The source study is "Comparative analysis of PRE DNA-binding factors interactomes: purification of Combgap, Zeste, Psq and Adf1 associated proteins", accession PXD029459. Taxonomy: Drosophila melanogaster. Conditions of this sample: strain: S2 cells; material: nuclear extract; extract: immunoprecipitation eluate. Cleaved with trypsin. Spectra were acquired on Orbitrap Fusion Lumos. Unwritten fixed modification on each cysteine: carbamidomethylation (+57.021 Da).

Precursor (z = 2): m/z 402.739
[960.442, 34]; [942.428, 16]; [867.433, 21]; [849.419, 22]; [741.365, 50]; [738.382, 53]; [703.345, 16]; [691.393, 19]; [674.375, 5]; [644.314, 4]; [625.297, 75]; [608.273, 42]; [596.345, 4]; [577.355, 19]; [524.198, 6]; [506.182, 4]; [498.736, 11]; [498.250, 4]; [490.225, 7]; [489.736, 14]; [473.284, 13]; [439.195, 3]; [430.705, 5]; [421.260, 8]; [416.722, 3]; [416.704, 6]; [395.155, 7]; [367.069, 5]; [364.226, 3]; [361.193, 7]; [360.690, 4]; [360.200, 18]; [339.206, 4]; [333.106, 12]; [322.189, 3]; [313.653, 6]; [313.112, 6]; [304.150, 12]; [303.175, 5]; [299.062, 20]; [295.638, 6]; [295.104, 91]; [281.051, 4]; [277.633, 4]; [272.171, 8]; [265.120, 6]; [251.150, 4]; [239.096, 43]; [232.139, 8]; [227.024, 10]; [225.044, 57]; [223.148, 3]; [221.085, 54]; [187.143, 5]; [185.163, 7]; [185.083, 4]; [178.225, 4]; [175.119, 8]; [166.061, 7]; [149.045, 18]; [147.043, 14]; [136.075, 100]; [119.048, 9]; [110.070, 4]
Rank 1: LNGVVFR (90%)
Modified residues: none; Formula: C37H61N11O9; Calculated mass: 803.4654 Da; Explained intensity: 6%; Bond coverage: 5 of 6; Neutral mass: 803.463 Da
Annotated peaks:
[960.442, 34] (?); [942.428, 16] (?); [867.433, 21] (?); [849.419, 22] (?); [741.365, 50] (?); [738.382, 53] (?); [703.345, 16] (?); [691.393, 19] (y6); [674.375, 5] (y6-NH3); [644.314, 4] (?); [625.297, 75] (?); [608.273, 42] (?); [596.345, 4] (?); [577.355, 19] (y5); [524.198, 6] (?); [506.182, 4] (?); [498.736, 11] (?); [498.250, 4] (?); [490.225, 7] (?); [489.736, 14] (?); [473.284, 13] (?); [439.195, 3] (?); [430.705, 5] (?); [421.260, 8] (y3); [416.722, 3] (?); [416.704, 6] (?); [395.155, 7] (?); [367.069, 5] (?); [364.226, 3] (?); [361.193, 7] (?); [360.690, 4] (?); [360.200, 18] (?); [339.206, 4] (?); [333.106, 12] (?); [322.189, 3] (y2); [313.653, 6] (?); [313.112, 6] (?); [304.150, 12] (?); [303.175, 5] (?); [299.062, 20] (?); [295.638, 6] (?); [295.104, 91] (?); [281.051, 4] (?); [277.633, 4] (?); [272.171, 8] (?); [265.120, 6] (?); [251.150, 4] (?); [239.096, 43] (?); [232.139, 8] (?); [227.024, 10] (?); [225.044, 57] (?); [223.148, 3] (?); [221.085, 54] (?); [187.143, 5] (?); [185.163, 7] (?); [185.083, 4] (?); [178.225, 4] (?); [175.119, 8] (y1); [166.061, 7] (?); [149.045, 18] (?); [147.043, 14] (?); [136.075, 100] (?); [119.048, 9] (?); [110.070, 4] (?)